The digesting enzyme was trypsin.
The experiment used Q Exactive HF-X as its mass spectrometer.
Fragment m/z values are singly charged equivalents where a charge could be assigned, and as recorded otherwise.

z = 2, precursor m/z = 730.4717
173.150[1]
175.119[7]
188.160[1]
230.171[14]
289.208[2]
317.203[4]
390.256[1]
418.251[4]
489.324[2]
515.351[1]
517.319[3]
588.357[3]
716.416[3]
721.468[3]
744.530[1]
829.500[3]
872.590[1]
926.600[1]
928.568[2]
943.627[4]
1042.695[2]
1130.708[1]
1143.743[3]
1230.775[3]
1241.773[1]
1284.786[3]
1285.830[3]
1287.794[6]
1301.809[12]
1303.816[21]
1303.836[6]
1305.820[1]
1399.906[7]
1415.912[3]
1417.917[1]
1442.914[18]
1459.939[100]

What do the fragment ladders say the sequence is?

Given a precursor m/z of 730.4717 and a charge of 2+, the neutral mass equals 1458.929 Da.

y series from the C-terminal end, starting value H2O + H+ (19.018):
y1 175.119: +156.101 = R
y 744.530: +569.411 = a gap of unknown composition
y 872.590: +128.060 = Q
y 943.627: +71.037 = A
y 1042.695: +99.068 = V
y 1143.743: +101.048 = T
Remainder from the last y ion to MH+: 316.19 = S with the terminal +229.16

Starting from a proton (1.007), the b series reads from the N-terminus:
b1 317.203: +316.196 = S with the terminal +229.16
b2 418.251: +101.048 = T
b3 517.319: +99.068 = V
b4 588.357: +71.038 = A
b5 716.416: +128.059 = Q
b6 829.500: +113.084 = L/I
b7 928.568: +99.068 = V
b8 1285.830: +357.262 = K(+229.16)
(MH+ - H2O) less the final b ion: 156.10 = R

Assigned peptide [TMT6plex]-STVAQLVK[TMT6plex]R, theoretical mass 1458.929 Da. These steps cannot tell L from I.

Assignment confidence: secure, 99%
Peak labels: y1 = 175.119, intact tag = 230.171, a1 = 289.208, b1 = 317.203, a2 = 390.256, b2 = 418.251, a3 = 489.324, y2-NH3 = 515.351, b3 = 517.319, b4 = 588.357, b5 = 716.416, p-H2O^2 = 721.468, y4 = 744.530, b6 = 829.500, y5 = 872.590, y6-NH3 = 926.600, b7 = 928.568, y6 = 943.627, y7 = 1042.695, y8 = 1143.743, b8 = 1285.830, p = 1459.939